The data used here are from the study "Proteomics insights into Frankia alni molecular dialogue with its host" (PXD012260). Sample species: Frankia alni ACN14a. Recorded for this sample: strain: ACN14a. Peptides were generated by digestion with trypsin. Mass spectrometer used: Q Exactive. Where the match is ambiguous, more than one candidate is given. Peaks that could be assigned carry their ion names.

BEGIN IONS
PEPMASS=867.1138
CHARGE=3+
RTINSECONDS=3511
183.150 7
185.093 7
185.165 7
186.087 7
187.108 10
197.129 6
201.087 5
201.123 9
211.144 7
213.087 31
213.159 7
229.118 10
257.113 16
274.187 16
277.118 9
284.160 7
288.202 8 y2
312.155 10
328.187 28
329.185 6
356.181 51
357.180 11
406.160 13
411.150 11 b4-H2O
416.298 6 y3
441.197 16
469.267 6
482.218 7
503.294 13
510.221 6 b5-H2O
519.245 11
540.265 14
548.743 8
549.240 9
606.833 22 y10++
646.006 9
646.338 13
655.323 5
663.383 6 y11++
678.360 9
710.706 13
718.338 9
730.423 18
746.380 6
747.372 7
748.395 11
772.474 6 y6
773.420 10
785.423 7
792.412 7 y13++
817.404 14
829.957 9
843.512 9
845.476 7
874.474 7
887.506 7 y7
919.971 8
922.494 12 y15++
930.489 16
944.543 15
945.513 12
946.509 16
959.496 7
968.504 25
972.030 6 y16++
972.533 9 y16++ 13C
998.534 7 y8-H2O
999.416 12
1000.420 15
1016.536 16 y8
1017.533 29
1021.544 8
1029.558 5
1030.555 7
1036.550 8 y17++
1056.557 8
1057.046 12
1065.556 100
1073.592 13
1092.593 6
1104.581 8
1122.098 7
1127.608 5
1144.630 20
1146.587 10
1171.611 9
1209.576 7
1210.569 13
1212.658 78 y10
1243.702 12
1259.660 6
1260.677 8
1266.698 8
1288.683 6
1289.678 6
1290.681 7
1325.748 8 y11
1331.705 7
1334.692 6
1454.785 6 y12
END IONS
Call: ESPDVEVIFEELPVEDQIDKLR
Posterior probability: 0.99
Mods: none; Elemental formula: C115H183N27O41; Precursor mass error: +5.0 ppm; Backbone bonds with an ion: 12 of 21; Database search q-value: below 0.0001; From protein: HTH lysR-type domain-containing protein (FRAAL3069, Q0RL92); Organism: Frankia alni; Order not shown by the fragments: E1-V5, I8-F9, P13-V14, Q17-D19, L21-R22